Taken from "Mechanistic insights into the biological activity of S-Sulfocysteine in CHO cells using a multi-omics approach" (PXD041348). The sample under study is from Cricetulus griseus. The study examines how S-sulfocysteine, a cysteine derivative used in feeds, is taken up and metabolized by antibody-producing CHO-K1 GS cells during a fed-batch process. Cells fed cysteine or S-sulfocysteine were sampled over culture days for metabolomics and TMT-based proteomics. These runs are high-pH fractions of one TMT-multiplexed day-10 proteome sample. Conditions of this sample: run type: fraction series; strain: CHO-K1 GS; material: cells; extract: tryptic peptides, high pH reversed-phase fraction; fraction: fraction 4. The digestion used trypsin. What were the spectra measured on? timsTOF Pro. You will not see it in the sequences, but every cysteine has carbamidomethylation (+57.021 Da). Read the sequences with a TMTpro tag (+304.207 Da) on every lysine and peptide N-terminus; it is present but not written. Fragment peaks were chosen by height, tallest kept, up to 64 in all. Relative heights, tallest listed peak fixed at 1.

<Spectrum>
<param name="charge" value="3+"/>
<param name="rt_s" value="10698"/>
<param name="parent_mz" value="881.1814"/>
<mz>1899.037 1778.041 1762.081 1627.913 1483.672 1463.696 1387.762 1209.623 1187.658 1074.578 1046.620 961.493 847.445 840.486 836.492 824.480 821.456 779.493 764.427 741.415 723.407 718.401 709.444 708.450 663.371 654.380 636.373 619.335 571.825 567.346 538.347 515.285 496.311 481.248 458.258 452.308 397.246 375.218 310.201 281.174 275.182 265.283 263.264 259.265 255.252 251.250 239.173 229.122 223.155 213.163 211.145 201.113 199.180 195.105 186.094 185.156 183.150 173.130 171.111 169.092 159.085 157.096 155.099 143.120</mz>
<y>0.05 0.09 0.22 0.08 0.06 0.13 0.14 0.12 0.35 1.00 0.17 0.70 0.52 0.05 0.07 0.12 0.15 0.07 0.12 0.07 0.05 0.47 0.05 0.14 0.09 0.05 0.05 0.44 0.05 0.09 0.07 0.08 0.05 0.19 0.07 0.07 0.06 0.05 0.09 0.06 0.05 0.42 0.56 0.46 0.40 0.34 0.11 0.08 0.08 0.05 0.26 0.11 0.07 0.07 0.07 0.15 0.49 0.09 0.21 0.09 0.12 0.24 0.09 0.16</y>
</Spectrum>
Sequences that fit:
1) DQAVENILLSPLVVASSLGLVSL | fairly high, 90%
Modifications: only the fixed ones
Chemical formula: C113[13C]7H206N26[15N]2O37
Precursor error: -1.9 ppm
Share of listed intensity explained: 34%
Neutral mass: 2640.522 Da
Specificity: one end was not made by the enzyme
Peak annotations: 397.246 internal-SPLV; 567.346 internal-PLVVAS; 619.335 b3; 718.401 b4; 847.445 b5; 961.493 b6; 1074.578 b7; 1187.658 b8; 1387.762 b10; 1778.041 b14-H2O